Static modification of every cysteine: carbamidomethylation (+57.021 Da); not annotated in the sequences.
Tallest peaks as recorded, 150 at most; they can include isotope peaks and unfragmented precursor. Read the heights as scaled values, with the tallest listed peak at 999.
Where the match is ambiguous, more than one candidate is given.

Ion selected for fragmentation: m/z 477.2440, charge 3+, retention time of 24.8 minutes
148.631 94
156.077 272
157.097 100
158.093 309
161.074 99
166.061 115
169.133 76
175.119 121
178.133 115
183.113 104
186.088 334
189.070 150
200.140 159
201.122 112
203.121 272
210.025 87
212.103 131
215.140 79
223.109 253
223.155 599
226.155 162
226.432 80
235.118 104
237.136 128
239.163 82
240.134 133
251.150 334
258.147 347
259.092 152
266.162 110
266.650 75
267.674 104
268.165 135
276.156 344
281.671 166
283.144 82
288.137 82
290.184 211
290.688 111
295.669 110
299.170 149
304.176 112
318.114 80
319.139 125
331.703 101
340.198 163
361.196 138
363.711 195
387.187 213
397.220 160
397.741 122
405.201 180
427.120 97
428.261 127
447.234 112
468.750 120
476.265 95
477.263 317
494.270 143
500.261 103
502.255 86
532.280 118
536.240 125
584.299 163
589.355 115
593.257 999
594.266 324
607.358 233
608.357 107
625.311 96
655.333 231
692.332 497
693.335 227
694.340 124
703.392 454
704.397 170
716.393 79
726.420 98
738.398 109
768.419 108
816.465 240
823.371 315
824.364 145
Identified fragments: 276.16 = y2+ +EK | 405.20 = y3+ +E | 536.24 = y4+ +M | 593.26 = y5+ +G | 692.33 = y6+ +V | 823.37 = y7+ +M | 226.16 = b2+ +PK | 340.20 = b3+ +N | 494.27 = b5+ +PG | 607.36 = b6+ +I | 738.40 = b7+ +M | 258.15 = y2-H2O+ | 387.19 = y3-H2O+ | 589.36 = b6-H2O+ | 295.67 = b6-NH3++ | 268.17 = internal PGI | 288.14 = internal MVG | 318.11 = internal GME | 397.22 = internal KNPG | 594.27 = y5+ isotope | 608.36 = b6+ isotope | 693.34 = y6+ isotope | 694.34 = y6+ 2nd isotope
Proposed peptide: PKNPGIMVGMEEK, probability 99%
Formula: C61H104N16O19S2 | Calculated mass: 1428.7105 Da | Mass error: -0.2 ppm | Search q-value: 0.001

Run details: Experimental condition: organism: Plasmodium falciparum. Protein cleavage by trypsin. Note that fragmentation was by HCD.